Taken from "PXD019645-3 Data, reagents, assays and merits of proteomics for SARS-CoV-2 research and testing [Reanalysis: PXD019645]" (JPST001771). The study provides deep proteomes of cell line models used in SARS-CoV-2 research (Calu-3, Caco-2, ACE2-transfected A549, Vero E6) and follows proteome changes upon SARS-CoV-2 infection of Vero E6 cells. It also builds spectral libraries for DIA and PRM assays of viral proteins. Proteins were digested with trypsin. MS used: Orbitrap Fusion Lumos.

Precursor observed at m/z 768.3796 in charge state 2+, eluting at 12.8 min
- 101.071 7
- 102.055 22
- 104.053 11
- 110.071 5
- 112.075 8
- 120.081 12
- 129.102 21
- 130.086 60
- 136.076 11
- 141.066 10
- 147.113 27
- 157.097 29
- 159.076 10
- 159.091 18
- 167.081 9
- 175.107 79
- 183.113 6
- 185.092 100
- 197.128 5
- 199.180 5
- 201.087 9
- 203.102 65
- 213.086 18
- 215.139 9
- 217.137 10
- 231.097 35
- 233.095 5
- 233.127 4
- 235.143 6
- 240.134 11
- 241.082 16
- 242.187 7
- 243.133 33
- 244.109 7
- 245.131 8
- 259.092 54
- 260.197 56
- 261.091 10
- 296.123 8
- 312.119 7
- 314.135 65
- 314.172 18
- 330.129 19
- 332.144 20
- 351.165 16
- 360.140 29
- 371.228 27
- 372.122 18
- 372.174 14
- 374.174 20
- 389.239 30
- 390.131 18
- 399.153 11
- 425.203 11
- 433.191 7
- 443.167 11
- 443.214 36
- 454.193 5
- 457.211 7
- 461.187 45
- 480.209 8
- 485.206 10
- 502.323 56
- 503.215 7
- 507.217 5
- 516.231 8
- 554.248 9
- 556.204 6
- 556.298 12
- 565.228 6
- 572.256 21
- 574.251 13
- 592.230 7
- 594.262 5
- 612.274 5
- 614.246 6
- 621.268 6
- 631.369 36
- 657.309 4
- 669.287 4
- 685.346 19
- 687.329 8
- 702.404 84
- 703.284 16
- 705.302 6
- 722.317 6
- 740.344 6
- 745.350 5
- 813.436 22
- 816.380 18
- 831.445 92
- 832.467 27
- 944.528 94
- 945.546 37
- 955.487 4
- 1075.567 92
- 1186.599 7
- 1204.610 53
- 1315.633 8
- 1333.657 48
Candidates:
  TTEEMLEAELELK, probability 0.99
Modified residues: none
Error: +0.7 ppm
Explained intensity: 76%
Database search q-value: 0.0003
Observed mass: 1534.745 Da
Assigned peaks:
102.055	imm E
104.053	imm M
129.102	y1-H2O+
130.086	y1-NH3+
147.113	y1+
175.107	a2+
185.092	b2-H2O+
201.087	internal-EA
203.102	b2+
213.086	internal-TE-H2O
215.139	internal-LE-CO
217.137	internal-ML-CO
231.097	internal-TE
233.095	internal-EM-CO
241.082	internal-EE-H2O
242.187	y2-H2O+
243.133	internal-LE
245.131	internal-ML
259.092	internal-EE
260.197	y2+
261.091	internal-EM
312.119	internal-EAE-H2O
314.135	b3-H2O+
314.172	internal-LEA
330.129	internal-EAE
332.144	b3+
360.140	internal-TEE
371.228	y3-H2O+
372.122	internal-EEM-H2O
372.174	internal-ELE
374.174	internal-EML
389.239	y3+
390.131	internal-EEM
433.191	a4+
443.214	internal-LEAE
461.187	b4+
502.323	y4+
503.215	internal-EEML
592.230	b5+
631.369	y5+
702.404	y6+
813.436	y7-H2O+
831.445	y7+
944.528	y8+
1075.567	y9+
1186.599	y10-H2O+
1204.610	y10+
1315.633	y11-H2O+
1333.657	y11+